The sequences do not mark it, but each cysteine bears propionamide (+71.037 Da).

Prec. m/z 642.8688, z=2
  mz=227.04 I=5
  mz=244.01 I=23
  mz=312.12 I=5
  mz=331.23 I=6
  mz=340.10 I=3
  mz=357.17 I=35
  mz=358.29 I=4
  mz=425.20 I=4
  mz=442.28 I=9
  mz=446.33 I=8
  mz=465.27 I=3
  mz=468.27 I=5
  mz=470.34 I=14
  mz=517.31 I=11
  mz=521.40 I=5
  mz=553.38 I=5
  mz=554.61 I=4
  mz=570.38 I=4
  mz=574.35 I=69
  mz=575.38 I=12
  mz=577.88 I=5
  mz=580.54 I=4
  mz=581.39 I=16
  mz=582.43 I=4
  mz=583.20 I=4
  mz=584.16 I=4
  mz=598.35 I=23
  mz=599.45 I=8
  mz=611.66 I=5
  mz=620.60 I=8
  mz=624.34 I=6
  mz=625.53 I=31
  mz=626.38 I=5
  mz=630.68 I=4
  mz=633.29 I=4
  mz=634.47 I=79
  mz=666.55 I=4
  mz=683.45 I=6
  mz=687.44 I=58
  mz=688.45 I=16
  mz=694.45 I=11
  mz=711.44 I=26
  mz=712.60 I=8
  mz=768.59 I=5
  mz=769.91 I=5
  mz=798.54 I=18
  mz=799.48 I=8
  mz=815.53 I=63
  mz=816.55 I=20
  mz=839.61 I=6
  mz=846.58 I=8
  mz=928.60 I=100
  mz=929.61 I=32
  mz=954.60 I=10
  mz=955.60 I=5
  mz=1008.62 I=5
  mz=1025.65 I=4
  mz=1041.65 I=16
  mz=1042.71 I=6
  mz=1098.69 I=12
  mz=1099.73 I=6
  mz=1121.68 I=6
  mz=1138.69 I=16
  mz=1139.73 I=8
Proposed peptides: {"WGILQLGADAIK": "fair", "WGLLQLGADAIK": "speculative"}
Mass alone cannot separate the I and L versions.
Neutral mass: 1283.723 Da
Peak annotations (top candidate):
| m/z | ion |
|---|---|
| 244.01 | b2 |
| 331.23 | y3 |
| 357.17 | b3 |
| 358.29 | b3 M+1 |
| 442.28 | a4 |
| 446.33 | y4 |
| 470.34 | b4 |
| 517.31 | y5 |
| 521.40 | y10(2+) |
| 570.38 | a5 |
| 574.35 | y6 |
| 575.38 | y6 M+1 |
| 581.39 | b5-NH3 |
| 582.43 | b5-NH3 M+1 |
| 598.35 | b5 |
| 599.45 | b5 M+1 |
| 683.45 | a6 |
| 687.44 | y7 |
| 688.45 | y7 M+1 |
| 694.45 | b6-NH3 |
| 711.44 | b6 |
| 712.60 | b6 M+1 |
| 768.59 | b7 |
| 798.54 | y8-NH3 |
| 799.48 | y8-NH3 M+1 |
| 815.53 | y8 |
| 816.55 | y8 M+1 |
| 839.61 | b8 |
| 928.60 | y9 |
| 929.61 | y9 M+1 |
| 954.60 | b9 |
| 955.60 | b9 M+1 |
| 1008.62 | b10-NH3 |
| 1025.65 | b10 |
| 1041.65 | y10 |
| 1042.71 | y10 M+1 |
| 1098.69 | y11 |
| 1099.73 | y11 M+1 |
| 1121.68 | b11-NH3 |
| 1138.69 | b11 |
| 1139.73 | b11 M+1 |

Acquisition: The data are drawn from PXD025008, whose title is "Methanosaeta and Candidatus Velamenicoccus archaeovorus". Recorded for this sample: run type: fraction series; organism: Methanosaeta and Candidatus Velamenicoccus archaeovorus (enrichment culture); material: cells; medium: methanogenic medium with limonene as carbon source; fraction: gel slice 01. Protease used: trypsin. Instrument: LTQ Orbitrap Velos, CID. MS2 resolution: low (0.5 m/z tolerance).